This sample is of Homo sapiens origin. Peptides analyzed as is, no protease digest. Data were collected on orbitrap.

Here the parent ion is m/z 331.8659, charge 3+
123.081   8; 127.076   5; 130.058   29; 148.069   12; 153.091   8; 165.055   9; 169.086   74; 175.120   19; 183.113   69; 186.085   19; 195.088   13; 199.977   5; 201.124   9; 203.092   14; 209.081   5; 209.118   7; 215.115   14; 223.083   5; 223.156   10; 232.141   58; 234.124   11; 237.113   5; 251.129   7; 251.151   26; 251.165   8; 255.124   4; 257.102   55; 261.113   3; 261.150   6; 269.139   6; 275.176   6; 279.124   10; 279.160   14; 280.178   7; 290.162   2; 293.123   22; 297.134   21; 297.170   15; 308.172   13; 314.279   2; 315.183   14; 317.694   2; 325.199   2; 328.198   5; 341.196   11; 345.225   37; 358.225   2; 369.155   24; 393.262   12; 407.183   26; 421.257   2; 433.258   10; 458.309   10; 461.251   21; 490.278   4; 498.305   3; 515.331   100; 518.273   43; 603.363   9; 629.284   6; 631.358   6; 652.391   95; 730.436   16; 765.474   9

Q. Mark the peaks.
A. 175.120 y_1 +R | 232.141 y_2 +G | 345.225 y_3 +I | 458.309 y_4 +L | 515.331 y_5 +G | 652.391 y_6 +H | 765.474 y_7 +L | 215.115 y_2-NH3 | 328.198 y_3-NH3 | 498.305 y_5-NH3 | 461.251 b_4-H2O | 518.273 b_5-H2O | 631.358 b_6-H2O | 201.124 a_2 | 308.172 internal LHG | 421.257 internal LHGL

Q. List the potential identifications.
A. {"EVLHGLIGR": "high"}